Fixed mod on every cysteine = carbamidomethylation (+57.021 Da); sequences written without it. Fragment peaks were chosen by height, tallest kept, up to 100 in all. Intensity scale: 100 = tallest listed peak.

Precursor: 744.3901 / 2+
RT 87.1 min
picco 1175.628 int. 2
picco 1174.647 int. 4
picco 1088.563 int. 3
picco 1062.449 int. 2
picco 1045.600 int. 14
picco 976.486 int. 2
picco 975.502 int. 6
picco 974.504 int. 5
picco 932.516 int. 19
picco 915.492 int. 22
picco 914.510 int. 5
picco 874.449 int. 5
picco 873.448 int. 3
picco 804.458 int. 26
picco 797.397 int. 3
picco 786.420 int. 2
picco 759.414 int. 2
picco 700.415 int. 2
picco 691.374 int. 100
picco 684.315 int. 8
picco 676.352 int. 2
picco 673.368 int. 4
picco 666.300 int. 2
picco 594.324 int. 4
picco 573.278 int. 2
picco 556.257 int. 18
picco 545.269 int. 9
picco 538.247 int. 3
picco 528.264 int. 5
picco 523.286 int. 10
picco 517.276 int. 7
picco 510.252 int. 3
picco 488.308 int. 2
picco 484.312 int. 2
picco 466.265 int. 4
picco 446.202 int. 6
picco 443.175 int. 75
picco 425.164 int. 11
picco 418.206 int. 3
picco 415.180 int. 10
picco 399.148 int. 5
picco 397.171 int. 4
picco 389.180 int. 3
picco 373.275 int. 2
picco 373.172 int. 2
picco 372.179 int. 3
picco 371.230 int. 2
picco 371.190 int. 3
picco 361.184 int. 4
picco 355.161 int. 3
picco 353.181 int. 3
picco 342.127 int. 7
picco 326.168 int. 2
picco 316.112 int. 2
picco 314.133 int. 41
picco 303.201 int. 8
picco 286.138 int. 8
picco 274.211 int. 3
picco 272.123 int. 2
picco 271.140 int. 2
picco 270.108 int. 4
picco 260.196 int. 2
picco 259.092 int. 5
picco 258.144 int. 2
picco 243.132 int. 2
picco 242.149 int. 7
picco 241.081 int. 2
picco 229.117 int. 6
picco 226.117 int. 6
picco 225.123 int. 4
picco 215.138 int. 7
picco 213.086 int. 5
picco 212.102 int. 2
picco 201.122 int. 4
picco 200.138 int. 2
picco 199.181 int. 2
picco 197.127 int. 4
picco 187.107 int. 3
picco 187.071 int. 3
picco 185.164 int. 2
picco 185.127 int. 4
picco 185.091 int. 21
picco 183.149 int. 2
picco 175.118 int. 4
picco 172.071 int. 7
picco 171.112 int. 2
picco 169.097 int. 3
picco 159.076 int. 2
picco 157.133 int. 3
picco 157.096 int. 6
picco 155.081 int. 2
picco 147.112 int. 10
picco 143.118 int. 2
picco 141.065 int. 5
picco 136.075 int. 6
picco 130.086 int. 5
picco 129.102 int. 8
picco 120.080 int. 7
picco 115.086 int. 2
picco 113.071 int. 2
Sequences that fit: {"(+26.02)-TGEEIQIPAGYGVK": "fairly high, 90%"}
Modifications: an acetaldehyde adduct on the N-terminus | Calculated mass: 1486.7668 Da | Mass error: -0.7 ppm | Explained intensity: 74% | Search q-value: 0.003 | Order not shown by the fragments: T1-G2, G12-V13
Matched peaks: 691.374 y7; 443.175 b4; 314.133 b3; 804.458 y8; 915.492 y9-NH3; 185.091 b2; 932.516 y9; 556.257 b5; 1045.600 y10; 425.164 b4-H2O; 147.112 y1; 523.286 y5; 415.180 a4; 545.269 int. PAGYGV; 684.315 b6; 303.201 y3; 129.102 y1-H2O; 286.138 a3; 242.149 int. IQ; 215.138 int. EI-CO; 136.075 imm Y; 226.117 int. PAG; 446.202 int. PAGYG; 157.096 a2; 528.264 a5; 259.092 int. EE; 130.086 y1-NH3; 466.265 y4; 1174.647 y11; 594.324 y6; 225.123 int. EI-H2O; 538.247 b5-H2O; 187.071 int. GE; 389.180 int. PAGY; 371.190 int. EIQ; 797.397 b7; 353.181 int. EIQ-H2O; 169.097 int. PA; 159.076 int. GE-CO; 241.081 int. EE-H2O; 243.132 int. EI; 666.300 b6-H2O; 316.112 int. GEE

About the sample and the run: Enzyme used for proteolysis: trypsin. Instrument: Q Exactive Plus (fragmentation by HCD).